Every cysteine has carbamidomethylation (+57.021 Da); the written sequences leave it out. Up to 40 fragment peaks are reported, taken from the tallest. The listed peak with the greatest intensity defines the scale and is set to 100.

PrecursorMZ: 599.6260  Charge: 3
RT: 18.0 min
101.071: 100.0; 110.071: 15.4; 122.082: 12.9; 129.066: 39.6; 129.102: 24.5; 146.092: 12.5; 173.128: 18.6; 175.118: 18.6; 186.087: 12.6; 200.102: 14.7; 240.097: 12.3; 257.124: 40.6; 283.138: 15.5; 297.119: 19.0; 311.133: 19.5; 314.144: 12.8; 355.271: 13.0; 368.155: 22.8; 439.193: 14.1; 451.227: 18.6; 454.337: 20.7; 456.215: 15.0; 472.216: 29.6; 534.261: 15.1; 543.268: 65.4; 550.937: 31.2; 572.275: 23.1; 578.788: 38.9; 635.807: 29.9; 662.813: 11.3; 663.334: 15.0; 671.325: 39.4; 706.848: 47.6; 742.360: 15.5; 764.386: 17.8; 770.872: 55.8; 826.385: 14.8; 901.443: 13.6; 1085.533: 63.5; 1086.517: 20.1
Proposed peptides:
* GAQGAAANAPSHTTASGATR - 99%
Molecular formula: C71H117N27O28
Precursor mass error: +0.0 ppm
Intensity explained: 78%
Bond coverage: 12 of 19
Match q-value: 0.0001
Residues whose order the peaks leave open: G1-A2, P10-S11, T14-T19
Fragment matches: a2 (101.071), immonium H (110.071), b2 (129.066), y1 (175.118), QG internal (186.087), AQ internal (200.102), b3-NH3 (240.097), b3 (257.124), NAP internal (283.138), b4-NH3 (297.119), b4 (314.144), b5-NH3 (368.155), b6-NH3 (439.193), y9(2+) (451.227), b6 (456.215), y11-H2O(2+) (534.261), y11(2+) (543.268), y12(2+) (578.788), y13(2+) (635.807), y14-NH3(2+) (662.813), y7 (663.334), y14(2+) (671.325), y15(2+) (706.848), y16(2+) (742.360), y8 (764.386), y17(2+) (770.872), y18-NH3(2+) (826.385), y9 (901.443), y11 (1085.533)

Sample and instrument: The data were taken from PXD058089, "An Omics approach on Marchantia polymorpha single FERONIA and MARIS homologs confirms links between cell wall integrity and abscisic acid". Source organism: Marchantia polymorpha. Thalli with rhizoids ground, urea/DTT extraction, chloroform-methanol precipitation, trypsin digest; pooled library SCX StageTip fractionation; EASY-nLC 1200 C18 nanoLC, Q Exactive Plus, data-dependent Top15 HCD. The peptides come from proteins digested with trypsin. Spectra were recorded on Q Exactive Plus using HCD fragmentation.